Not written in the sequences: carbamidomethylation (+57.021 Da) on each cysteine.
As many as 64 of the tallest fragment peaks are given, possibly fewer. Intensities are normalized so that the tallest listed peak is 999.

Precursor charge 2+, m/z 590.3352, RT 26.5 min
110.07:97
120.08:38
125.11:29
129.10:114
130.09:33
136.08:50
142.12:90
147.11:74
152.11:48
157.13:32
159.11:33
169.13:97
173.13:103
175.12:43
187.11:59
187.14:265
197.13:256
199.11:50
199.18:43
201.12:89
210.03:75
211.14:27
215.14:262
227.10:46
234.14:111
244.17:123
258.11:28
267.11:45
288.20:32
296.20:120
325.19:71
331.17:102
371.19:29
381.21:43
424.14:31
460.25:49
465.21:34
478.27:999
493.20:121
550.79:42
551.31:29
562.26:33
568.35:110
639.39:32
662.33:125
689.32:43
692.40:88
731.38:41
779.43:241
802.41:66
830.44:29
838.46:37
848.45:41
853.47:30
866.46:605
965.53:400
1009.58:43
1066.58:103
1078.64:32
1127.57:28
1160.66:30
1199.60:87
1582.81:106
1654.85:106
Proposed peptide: LTVSSTIPFSK 99%
Modified residues: none | Molecular formula: C54H90N12O17 | Calculated monoisotopic mass: 1178.6547 Da | Cleavages seen: 9 of 10 | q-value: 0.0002 | From protein: Large ribosomal subunit protein eL22 (ACA1_361020, L8HF78) | Organism: Acanthamoeba castellanii | Precursor neutral mass: 1178.656 Da | Residues whose order the peaks leave open: T6-I7
Matched peaks:
478.27	y4
866.46	y8
965.53	y9
187.14	a2
215.14	b2
197.13	b2-18
779.43	y7
296.20	b3-18
129.10	y1-18
234.14	y2
173.13	int TV-28
1066.58	y10
201.12	int TV
692.40	y6
147.11	y1
187.11	int VS
460.25	y4-18
381.21	y3
848.45	y8-18
120.08	imm. F
159.11	int VS-28
130.09	y1-17
211.14	int IP

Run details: The material is from Acanthamoeba castellanii str. Neff. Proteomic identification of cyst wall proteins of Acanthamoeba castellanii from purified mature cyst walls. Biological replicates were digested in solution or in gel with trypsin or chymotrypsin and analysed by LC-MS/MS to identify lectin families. Sample details: strain: Neff; material: purified mature cyst walls. Cleavage enzyme: trypsin.